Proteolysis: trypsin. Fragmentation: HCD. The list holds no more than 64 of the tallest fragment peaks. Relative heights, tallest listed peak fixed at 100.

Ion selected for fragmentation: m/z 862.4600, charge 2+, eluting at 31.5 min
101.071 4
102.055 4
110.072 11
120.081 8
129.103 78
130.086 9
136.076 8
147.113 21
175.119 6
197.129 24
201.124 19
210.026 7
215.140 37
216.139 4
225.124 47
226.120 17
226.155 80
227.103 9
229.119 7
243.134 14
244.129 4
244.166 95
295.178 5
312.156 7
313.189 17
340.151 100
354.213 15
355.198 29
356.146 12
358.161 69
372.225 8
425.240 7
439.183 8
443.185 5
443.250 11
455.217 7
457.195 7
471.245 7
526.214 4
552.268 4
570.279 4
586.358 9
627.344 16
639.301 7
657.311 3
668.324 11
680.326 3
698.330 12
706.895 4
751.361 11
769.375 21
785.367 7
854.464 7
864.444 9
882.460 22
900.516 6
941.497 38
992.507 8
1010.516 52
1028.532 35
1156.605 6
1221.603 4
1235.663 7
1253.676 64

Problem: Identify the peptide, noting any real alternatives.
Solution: EIDIPKSPEETIQPK - 99%

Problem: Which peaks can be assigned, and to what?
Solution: [(340.151, "b3-H2O"), (244.166, "y2"), (226.155, "y2-H2O"), (129.103, "y1-H2O"), (358.161, "b3"), (1253.676, "y11"), (1010.516, "y9-H2O"), (225.124, "b2-H2O"), (941.497, "y8"), (215.140, "a2"), (1028.532, "y9"), (355.198, "y3-NH3"), (147.113, "y1"), (201.124, "int. ID-CO"), (313.189, "int. PKS"), (226.120, "int. QP"), (627.344, "y11^2"), (354.213, "y3-H2O"), (243.134, "b2"), (356.146, "int. PEE"), (668.324, "int. PKSPEE"), (443.250, "a4"), (130.086, "y1-NH3"), (586.358, "y5"), (227.103, "int. PE"), (372.225, "y3"), (471.245, "b4"), (457.195, "int. PEET"), (1235.663, "y11-H2O"), (229.119, "int. ID"), (295.178, "int. PKS-H2O"), (102.055, "a1"), (1221.603, "b11-H2O"), (570.279, "int. PEETI"), (101.071, "immonium Q")]